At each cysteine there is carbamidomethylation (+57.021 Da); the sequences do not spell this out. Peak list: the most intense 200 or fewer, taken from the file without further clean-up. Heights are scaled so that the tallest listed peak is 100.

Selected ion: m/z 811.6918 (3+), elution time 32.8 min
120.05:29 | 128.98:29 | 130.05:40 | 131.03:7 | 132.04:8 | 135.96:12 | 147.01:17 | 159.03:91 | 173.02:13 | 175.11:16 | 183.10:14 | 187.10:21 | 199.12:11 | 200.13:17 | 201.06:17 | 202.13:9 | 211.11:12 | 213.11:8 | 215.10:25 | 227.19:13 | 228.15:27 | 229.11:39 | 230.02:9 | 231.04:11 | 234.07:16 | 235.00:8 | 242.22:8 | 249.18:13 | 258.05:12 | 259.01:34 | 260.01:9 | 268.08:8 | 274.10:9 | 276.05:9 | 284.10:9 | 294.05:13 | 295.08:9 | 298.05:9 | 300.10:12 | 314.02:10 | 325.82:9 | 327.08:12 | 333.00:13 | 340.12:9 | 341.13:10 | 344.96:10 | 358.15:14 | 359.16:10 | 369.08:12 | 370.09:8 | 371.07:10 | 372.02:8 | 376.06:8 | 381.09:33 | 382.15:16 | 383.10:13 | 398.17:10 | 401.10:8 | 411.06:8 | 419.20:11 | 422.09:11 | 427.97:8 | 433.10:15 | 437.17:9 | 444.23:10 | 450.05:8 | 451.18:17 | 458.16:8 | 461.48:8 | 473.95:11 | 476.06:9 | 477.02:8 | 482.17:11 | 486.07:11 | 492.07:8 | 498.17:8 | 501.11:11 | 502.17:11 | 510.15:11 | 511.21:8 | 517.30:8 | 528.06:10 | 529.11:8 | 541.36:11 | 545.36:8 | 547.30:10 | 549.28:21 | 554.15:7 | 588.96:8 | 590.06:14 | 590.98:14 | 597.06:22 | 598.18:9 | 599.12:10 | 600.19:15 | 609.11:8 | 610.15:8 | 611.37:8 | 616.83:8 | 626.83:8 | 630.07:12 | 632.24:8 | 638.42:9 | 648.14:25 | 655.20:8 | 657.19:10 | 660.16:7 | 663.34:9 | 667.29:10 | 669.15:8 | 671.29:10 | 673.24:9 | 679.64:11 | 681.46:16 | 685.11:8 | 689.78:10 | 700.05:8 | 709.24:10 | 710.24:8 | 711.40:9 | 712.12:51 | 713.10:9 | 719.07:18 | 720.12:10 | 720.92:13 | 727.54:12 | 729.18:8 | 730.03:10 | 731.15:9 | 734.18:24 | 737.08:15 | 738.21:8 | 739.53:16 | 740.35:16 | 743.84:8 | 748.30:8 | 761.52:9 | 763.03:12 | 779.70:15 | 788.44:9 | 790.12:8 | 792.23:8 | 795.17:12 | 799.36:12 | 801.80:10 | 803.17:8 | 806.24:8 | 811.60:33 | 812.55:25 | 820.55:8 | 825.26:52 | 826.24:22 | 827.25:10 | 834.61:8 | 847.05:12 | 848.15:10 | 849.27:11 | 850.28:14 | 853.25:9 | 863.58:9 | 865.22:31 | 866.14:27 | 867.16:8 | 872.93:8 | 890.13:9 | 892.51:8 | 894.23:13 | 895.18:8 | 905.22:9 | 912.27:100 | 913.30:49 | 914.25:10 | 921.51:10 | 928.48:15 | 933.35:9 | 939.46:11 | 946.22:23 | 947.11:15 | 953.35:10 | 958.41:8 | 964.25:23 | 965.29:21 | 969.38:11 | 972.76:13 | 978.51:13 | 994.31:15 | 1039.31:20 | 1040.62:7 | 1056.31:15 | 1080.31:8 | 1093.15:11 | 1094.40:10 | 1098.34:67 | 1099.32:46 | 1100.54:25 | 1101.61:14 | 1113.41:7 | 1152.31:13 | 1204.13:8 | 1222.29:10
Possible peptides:
1. EFGCDGAQVEEIWSLDSESFK (confidence 0.99)
Modified residues: only the fixed ones
Formula: C106H153N25O39S
Calculated mass: 2432.0478 Da
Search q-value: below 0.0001
Species: Drosophila melanogaster
Neutral mass: 2432.054 Da
Fragment matches:
120.05,imm F
128.98,y1-H2O
147.01,y1
159.03,imm W
259.01,b2-H2O
276.05,y2-H2O
294.05,y2
381.09,y3
476.06,b4-H2O
492.07,y4-H2O
510.15,y4
547.30,b10^2
609.11,b5
648.14,b6-H2O
712.12,y6
713.10,y6+i
737.08,b7
738.21,b7+i
825.26,y7
826.24,y7+i
865.22,b8
912.27,y8
913.30,y8+i
946.22,b9-H2O
947.11,b9-H2O+i
964.25,b9
1098.34,y9
1099.32,y9+i
1222.29,b11

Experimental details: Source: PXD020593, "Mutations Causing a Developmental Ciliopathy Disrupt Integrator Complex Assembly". Species listed for the study: Drosophila melanogaster and Homo sapiens. The sample: strain: S2. Cleaved with trypsin. Analysis was carried out on Orbitrap Fusion. Fragment tolerance: 0.5 m/z.